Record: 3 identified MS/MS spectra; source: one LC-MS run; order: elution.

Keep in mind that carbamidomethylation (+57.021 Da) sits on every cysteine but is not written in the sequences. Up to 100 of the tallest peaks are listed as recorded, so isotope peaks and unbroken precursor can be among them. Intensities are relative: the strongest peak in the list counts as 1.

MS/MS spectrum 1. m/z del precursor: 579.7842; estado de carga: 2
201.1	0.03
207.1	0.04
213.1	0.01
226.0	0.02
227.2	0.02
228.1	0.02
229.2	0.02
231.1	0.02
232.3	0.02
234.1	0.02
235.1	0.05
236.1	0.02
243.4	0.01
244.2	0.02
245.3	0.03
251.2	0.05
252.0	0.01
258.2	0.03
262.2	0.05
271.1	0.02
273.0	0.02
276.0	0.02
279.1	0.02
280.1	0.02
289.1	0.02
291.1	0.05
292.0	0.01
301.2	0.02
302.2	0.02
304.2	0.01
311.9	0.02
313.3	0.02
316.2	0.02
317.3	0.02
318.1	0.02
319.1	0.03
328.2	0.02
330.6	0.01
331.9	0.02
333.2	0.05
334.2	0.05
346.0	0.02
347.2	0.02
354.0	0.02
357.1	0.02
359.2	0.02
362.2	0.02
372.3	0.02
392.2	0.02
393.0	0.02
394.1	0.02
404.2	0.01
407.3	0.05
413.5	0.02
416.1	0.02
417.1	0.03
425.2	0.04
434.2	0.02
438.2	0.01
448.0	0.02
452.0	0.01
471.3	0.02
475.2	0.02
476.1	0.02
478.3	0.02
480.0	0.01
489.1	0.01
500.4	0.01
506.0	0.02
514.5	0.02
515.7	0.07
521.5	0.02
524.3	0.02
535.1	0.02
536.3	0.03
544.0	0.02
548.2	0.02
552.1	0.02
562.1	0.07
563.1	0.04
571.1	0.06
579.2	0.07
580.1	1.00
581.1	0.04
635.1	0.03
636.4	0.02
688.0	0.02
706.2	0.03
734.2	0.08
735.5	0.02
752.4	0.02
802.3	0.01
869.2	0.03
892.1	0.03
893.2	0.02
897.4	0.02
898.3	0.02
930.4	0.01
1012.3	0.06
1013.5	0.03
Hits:
1. YSRPMVYDK: 99%
Molecular formula: C52H79N13O15S; Explained intensity: 9%
What each peak is:
mz,ion
571.1,precursor-H2O^2+
262.2,y2
251.2,b2
407.3,b3
425.2,y3
897.4,b7
752.4,y6
524.3,y4
328.2,y5^2+

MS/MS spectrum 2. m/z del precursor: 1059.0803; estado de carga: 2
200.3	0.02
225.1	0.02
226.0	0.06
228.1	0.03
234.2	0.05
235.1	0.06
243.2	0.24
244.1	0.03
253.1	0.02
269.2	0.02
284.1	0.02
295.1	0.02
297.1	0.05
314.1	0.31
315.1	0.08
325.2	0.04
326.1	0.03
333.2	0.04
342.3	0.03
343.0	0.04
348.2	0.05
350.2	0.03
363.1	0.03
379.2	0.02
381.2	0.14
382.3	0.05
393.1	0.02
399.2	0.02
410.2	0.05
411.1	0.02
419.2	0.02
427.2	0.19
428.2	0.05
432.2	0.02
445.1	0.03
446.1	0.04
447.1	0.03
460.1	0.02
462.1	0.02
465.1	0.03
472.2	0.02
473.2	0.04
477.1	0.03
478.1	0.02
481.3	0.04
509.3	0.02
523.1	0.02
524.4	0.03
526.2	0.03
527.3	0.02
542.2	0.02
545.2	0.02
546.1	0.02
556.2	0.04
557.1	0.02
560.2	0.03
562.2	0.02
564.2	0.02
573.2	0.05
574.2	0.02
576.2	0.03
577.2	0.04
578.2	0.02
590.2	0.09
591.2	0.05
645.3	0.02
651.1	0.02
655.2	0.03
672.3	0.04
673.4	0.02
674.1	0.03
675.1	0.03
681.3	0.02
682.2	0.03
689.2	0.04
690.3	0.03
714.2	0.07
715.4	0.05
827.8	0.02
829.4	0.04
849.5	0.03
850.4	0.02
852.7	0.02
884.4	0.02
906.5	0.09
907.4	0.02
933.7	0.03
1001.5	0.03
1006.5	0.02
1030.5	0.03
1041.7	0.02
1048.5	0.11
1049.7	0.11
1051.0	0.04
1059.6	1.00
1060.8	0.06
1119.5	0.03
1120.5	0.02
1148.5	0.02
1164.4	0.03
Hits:
1. NQALYVPVLNVGPAGKDPHK: 99%
Molecular formula: C96H153N27O27; Explained intensity: 35%
What each peak is:
mz,ion
314.1,b3
243.2,b2
427.2,b4
381.2,y3
1049.7,precursor-H2O^2+
906.5,y9
590.2,b5
226.0,b2-NH3
428.2,b4 iso1
573.2,b5-NH3
297.1,b3-NH3
410.2,b4-NH3
689.2,b6
672.3,b6-NH3
849.5,y8
363.1,y3-H2O
1119.5,y11
673.4,b6-NH3 iso1
907.4,y9 iso1
225.1,b2-H2O
681.3,y6
1120.5,y11 iso1
284.1,y2
562.2,a5
399.2,a4
574.2,b5-NH3 iso1
850.4,y8 iso1

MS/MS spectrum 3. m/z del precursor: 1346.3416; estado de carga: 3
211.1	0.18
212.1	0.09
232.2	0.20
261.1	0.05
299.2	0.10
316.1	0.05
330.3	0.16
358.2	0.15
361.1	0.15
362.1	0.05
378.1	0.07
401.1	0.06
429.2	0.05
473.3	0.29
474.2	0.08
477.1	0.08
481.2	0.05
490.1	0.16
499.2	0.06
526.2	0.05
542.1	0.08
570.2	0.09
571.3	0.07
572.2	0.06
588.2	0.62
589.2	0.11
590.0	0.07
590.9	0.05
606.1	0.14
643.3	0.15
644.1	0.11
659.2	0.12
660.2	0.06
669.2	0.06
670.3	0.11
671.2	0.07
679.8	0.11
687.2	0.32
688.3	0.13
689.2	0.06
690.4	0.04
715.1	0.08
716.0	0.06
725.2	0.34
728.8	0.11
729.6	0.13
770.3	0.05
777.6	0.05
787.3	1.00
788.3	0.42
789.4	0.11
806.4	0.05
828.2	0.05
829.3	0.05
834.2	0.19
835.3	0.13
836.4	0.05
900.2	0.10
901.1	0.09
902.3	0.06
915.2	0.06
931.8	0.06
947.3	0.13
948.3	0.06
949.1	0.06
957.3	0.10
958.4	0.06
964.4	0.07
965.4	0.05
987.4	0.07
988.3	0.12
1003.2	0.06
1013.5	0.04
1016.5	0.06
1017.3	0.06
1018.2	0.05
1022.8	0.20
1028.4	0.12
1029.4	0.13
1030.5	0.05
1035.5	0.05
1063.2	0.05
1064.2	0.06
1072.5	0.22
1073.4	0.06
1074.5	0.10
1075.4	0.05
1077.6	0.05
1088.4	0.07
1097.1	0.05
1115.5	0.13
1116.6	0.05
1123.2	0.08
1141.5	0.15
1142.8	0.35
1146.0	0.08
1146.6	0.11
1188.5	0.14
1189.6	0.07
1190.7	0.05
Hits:
1. LGPYHM(+15.99)IEALSEVPIFDDVFLSVYPNSSLPSLEEGR: 99%
Molecular formula: C184H278N42O58S; Explained intensity: 37%
What each peak is:
mz,ion
787.3,y7
788.3,y7 iso1
725.2,y13^2+
687.2,a6
1072.5,b19^2+
232.2,y2
490.1,y4
1141.5,b10
361.1,y3
358.2,b6^2+
643.3,y12^2+
1188.5,y11
1028.4,b9
679.8,b12^2+
728.8,b13^2+
957.3,b8
1074.5,y10
1189.6,y11 iso1
987.4,y9
958.4,b8 iso1
770.3,y7-NH3
362.1,y3 iso1
1075.4,y10 iso1

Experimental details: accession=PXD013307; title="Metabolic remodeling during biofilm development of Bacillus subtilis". Source organism: Bacillus subtilis subsp. subtilis NCIB 3610 = ATCC 6051 = DSM 10. Enzymatic digestion was performed using trypsin. MS2 fragmentation method: HCD. Fragment tolerance: 0.5 m/z.